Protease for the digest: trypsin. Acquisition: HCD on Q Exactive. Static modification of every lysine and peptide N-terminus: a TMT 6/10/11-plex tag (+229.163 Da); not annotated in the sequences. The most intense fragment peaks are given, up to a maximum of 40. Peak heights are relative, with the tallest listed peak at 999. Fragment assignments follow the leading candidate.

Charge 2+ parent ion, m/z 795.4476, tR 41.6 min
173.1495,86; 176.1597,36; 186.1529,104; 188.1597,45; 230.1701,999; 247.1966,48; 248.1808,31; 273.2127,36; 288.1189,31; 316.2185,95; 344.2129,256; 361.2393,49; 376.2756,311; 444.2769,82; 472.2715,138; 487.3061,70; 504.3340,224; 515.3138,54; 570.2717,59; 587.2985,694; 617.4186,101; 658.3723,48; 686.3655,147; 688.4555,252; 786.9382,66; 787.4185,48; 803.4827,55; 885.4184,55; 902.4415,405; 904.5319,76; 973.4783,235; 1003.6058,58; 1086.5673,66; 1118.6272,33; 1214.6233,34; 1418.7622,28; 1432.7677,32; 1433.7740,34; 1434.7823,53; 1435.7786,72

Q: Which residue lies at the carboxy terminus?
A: Residue: lysine (K).

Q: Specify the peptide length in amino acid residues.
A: Length: 10 residues.

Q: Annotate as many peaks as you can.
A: 376.2756 -> y1, 504.3340 -> y2, 617.4186 -> y3, 688.4555 -> y4, 803.4827 -> y5, 904.5319 -> y6, 1003.6058 -> y7, 1118.6272 -> y8, 344.2129 -> b1, 472.2715 -> b2, 587.2985 -> b3, 686.3655 -> b4, 787.4185 -> b5, 902.4415 -> b6, 973.4783 -> b7, 1086.5673 -> b8, 1214.6233 -> b9, 487.3061 -> y2-NH3, 570.2717 -> b3-NH3, 885.4184 -> b6-NH3, 316.2185 -> a1, 444.2769 -> a2, 658.3723 -> a4, 786.9382 -> precursor-NH3^2, 288.1189 -> internal TDA, 230.1701 -> whole tag

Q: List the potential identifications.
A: NQDVTDAIQK, almost certain, 99%

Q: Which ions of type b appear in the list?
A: b1, b2, b3, b4, b5, b6, b7, b8 and b9.